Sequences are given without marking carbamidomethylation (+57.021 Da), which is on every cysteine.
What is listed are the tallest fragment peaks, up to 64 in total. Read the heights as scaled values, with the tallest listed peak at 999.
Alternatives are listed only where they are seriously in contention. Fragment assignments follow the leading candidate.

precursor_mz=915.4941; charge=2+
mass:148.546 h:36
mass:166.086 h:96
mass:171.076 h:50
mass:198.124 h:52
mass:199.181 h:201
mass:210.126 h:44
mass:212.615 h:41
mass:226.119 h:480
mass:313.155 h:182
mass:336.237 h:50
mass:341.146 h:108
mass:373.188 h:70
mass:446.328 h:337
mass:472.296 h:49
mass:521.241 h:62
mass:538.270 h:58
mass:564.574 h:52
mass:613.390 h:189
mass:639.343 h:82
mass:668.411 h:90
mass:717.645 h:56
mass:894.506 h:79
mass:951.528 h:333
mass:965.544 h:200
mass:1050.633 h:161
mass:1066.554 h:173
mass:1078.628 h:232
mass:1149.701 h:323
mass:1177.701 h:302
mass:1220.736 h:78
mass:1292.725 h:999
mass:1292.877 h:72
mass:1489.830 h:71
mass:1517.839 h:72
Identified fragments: 166.086 [y1]; 198.124 [internal PQ-CO]; 199.181 [a2]; 226.119 [internal PQ]; 313.155 [y2]; 341.146 [internal DPQ]; 373.188 [internal PQF]; 521.241 [y4-NH3]; 538.270 [y4]; 668.411 [b6]; 894.506 [b8]; 965.544 [b9]; 1050.633 [a10]; 1078.628 [b10]; 1149.701 [a11]; 1177.701 [b11]; 1292.725 [b12]; 1517.839 [b14]
What it could be:
#1 IIDGIRPEALVDPQFF | very high
Theoretical neutral mass: 1828.9723 Da
Intensity explained: 69%
Bonds covered: 8 of 15
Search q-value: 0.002
Species: Caenorhabditis elegans
Observed mass: 1828.974 Da
Peptide ends: one end was not made by the enzyme

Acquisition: Biological source: Caenorhabditis elegans. Recorded for this sample: strain: syp-4::ha(ie29); gfp::cosa-1(meIs8); genotype: HA-tagged SYP-4, GFP-tagged COSA-1; material: meiotic nuclei from germline; time: young adult (48 hours after L1); medium: peptone-enriched nematode growth medium with E. coli OP50; treatment: bait: anti-HA antibody (SYP-4::HA); extract: anti-HA immunoprecipitation, in-gel digestion. enzyme=chymotrypsin.